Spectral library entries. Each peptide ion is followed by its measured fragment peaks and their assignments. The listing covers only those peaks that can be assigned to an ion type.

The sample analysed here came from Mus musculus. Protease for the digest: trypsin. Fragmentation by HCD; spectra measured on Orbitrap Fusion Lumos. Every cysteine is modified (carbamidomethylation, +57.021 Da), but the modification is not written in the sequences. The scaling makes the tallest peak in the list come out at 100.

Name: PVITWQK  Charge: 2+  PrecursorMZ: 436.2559
[101.071, 6.4] [Imm-Q]
[129.102, 47.0] [y(1)-H2O]
[130.087, 11.2] [y(1)-NH3]
[147.113, 16.0] [y(1)]
[159.092, 17.9] [Imm-W]
[169.134, 100.0] [a(2)]
[197.128, 58.3] [b(2)]
[257.160, 14.9] [y(2)-H2O]
[258.144, 18.4] [y(2)-NH3]
[275.170, 20.9] [y(2)]
[310.213, 9.3] [b(3)]
[461.249, 28.1] [y(3)]
[545.272, 8.5] [y(4)-NH3]
[562.299, 32.9] [y(4)]
[658.352, 7.5] [y(5)-NH3]
[675.383, 69.5] [y(5)]
[774.451, 37.4] [y(6)]
Estimated confidence: 0.99

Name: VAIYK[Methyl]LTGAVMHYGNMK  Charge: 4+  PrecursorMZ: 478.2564
[171.112, 29.8] [b(2)]
[269.106, 10.6] [internal MH]
[278.153, 12.6] [y(2)]
[301.129, 7.6] [internal HY]
[306.180, 13.7] [internal YK[Methyl]]
[335.135, 12.4] [internal YGN]
[375.172, 47.3] [y(6)²⁺]
[440.693, 21.8] [y(7)²⁺]
[449.217, 38.8] [y(4)]
[472.195, 7.0] [internal HYGN]
[488.589, 12.4] [y(13)³⁺]
[490.224, 8.0] [y(8)²⁺]
[542.944, 41.7] [y(14)³⁺]
[554.259, 8.6] [y(10)²⁺]
[580.637, 78.9] [y(15)³⁺]
[604.316, 100.0] [y(16)³⁺]
[604.773, 23.9] [y(11)²⁺]
[612.279, 94.7] [y(5)]
[661.327, 11.5] [y(12)²⁺]
[732.378, 33.5] [y(13)²⁺]
[749.337, 79.4] [y(6)]
[813.910, 20.3] [y(14)²⁺]
[860.527, 29.5] [b(8)]
[880.383, 44.8] [y(7)]
[931.557, 40.1] [b(9)]
[979.451, 8.5] [y(8)]
Estimated confidence: 0.90